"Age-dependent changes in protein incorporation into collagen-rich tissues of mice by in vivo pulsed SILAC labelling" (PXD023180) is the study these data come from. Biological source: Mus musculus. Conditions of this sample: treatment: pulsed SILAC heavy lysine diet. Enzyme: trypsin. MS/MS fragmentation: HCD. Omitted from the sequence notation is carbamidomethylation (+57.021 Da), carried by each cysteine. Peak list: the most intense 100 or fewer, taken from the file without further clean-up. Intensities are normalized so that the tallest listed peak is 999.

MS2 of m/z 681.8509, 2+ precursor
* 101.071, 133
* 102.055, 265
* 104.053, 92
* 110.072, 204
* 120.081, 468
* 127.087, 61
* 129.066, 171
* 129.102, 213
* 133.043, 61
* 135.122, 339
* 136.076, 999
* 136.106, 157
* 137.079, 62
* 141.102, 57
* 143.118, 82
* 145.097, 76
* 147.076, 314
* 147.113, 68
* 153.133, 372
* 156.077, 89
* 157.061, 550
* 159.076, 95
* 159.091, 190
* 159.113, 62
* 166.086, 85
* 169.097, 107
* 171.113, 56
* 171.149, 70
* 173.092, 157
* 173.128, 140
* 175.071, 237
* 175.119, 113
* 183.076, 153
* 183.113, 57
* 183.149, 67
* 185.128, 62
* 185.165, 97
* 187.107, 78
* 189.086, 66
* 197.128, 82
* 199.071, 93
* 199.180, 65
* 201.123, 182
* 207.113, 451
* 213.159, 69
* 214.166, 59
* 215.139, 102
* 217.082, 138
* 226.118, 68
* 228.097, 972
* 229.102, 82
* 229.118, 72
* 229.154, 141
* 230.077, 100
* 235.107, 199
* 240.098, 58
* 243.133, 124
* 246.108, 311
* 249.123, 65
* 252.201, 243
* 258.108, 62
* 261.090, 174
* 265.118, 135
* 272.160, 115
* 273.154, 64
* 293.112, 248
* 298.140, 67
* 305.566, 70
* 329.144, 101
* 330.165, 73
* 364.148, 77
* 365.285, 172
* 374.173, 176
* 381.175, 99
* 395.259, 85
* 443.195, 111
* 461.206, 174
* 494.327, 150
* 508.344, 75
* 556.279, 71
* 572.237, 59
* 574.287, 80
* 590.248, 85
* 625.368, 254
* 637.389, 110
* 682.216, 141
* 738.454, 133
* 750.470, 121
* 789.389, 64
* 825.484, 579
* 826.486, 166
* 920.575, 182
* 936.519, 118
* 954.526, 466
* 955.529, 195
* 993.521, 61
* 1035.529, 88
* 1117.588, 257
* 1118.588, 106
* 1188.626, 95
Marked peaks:
102.055: imm E
104.053: imm M
135.122: y1-H2O
136.076: imm Y
136.106: y1-NH3
137.079: imm Y M+1
147.076: a2
153.133: y1
157.061: b2-H2O
159.076: internal-SA
173.128: internal-SL-CO
175.071: b2
183.113: internal-SL-H2O
185.165: internal-IV-CO
189.086: internal-ES-CO
199.071: internal-ES-H2O
201.123: internal-SL
207.113: internal-AY-CO
213.159: internal-IV
215.139: internal-EI-CO
217.082: internal-ES
228.097: b3-H2O
229.102: b3-H2O M+1
235.107: internal-AY
243.133: internal-EI
246.108: b3
252.201: y2
261.090: internal-ME
265.118: internal-YE-CO
293.112: internal-YE
330.165: internal-ESL
364.148: internal-AYE
365.285: y3
374.173: internal-LME
461.206: internal-ESLM
494.327: y4
625.368: y5
738.454: y6
825.484: y7
826.486: y7 M+1
936.519: y8-H2O
954.526: y8
955.529: y8 M+1
1117.588: y9
1118.588: y9 M+1
1188.626: y10
Peptide: SSAYESLMEIVK[Label:13C(6)] 99%
Monoisotopic mass: 1361.6844 Da | Intensity explained: 66% | From protein: Importin subunit beta-1 (Kpnb1, P70168) | Location: 526-537 | Residues the ladder does not order: none